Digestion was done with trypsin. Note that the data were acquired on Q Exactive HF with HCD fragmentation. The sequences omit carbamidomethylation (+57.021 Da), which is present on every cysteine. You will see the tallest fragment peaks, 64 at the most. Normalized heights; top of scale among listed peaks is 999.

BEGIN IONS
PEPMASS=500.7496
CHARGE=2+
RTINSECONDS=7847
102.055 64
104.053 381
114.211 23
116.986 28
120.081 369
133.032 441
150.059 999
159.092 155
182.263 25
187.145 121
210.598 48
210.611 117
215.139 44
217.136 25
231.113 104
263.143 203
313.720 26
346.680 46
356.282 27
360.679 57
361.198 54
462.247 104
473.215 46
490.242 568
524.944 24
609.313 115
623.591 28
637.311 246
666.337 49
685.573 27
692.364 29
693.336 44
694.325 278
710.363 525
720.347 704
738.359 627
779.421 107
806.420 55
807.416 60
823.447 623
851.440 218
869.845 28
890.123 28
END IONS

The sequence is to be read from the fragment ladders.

Precursor record: m/z 500.7496 | charge 2+ | neutral mass 999.485 Da.

b series, N-terminal residue first, counted from a proton (1.007):
b(n) 361.198: +360.191 = a gap of unknown composition
b(n) 490.242: +129.044 = E
b(n) 637.311: +147.069 = F
b(n) 738.359: +101.048 = T
b(n) 851.440: +113.081 = L/I
Interval from the last b ion to the full peptide (MH+ less H2O): 131.04 = M

Partial sequence: [gap 360.191]EFTLM. L is written for L/I.

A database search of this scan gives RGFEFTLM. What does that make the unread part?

The gap of 360.191 is RGF, calculated 360.191.
Calculated mass 999.485 Da; observed 999.485 Da.

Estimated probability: 0.99
Interpreted peaks:
150.059 → y1
720.347 → b6-H2O
738.359 → b6
823.447 → a7
490.242 → b4
710.363 → a6
104.053 → immonium M
120.081 → immonium F
637.311 → b5
851.440 → b7
263.143 → y2
187.145 → int(TL-CO)
609.313 → a5
462.247 → a4
102.055 → immonium E
360.679 → b6-H2O^2+
361.198 → b3
473.215 → b4-NH3
215.139 → int(TL)